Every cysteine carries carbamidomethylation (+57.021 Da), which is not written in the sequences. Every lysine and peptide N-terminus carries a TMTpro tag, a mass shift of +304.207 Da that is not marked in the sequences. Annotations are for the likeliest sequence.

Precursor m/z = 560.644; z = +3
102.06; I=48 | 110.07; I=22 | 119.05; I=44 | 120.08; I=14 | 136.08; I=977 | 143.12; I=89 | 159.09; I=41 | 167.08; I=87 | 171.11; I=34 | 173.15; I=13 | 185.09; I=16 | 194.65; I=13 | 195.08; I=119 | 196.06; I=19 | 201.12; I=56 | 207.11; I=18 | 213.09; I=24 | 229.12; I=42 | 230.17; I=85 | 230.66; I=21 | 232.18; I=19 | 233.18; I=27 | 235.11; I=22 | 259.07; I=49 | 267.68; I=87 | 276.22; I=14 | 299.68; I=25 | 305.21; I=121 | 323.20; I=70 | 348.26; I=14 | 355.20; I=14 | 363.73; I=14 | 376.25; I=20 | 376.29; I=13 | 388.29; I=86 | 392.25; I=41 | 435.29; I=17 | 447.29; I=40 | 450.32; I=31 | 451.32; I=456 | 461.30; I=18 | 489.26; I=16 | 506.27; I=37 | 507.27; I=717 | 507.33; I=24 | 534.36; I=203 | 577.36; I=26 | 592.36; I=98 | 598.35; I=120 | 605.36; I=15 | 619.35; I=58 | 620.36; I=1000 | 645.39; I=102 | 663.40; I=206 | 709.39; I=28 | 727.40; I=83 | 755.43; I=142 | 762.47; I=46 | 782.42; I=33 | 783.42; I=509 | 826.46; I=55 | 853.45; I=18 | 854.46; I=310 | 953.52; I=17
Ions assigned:
- 451.32: y1 +K
- 598.35: y2 +M(ox)
- 299.68: y2 2+
- 727.40: y3 +E
- 826.46: y4 +V
- 392.25: b1 +S
- 507.27: b2 +D
- 620.36: b3 +L
- 783.42: b4 +Y
- 854.46: b5 +A
- 953.52: b6 +V
- 534.36: y2-CH4SO
- 267.68: y2-CH4SO 2+
- 663.40: y3-CH4SO
- 709.39: y3-H2O
- 355.20: y3-H2O 2+
- 762.47: y4-CH4SO
- 489.26: b2-H2O
- 592.36: a3
- 755.43: a4
- 143.12: int AV-CO
- 171.11: int AV
- 201.12: int DL-CO
- 207.11: int YA-CO
- 229.12: int DL
- 235.11: int YA
- 102.06: imm. E
- 136.08: imm. Y
- 305.21: whole tag
Top candidate: SDLYAVEM(ox)K [99%]
PTMs: oxidation on M8; Formula: C62[13C]14H124N12[15N]4O23S; Cleavages seen: 8 of 8; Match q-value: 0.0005; Protein: Omega-amidase NIT2 (NIT2, Q9NQR4); Residues: 266-274; Order not fixed by the main ion series: none

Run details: Sample organism: Homo sapiens. Experimental condition: strain: PC3; fraction: 8. Digested with trypsin. The instrument was Q Exactive, and the fragmentation method was HCD.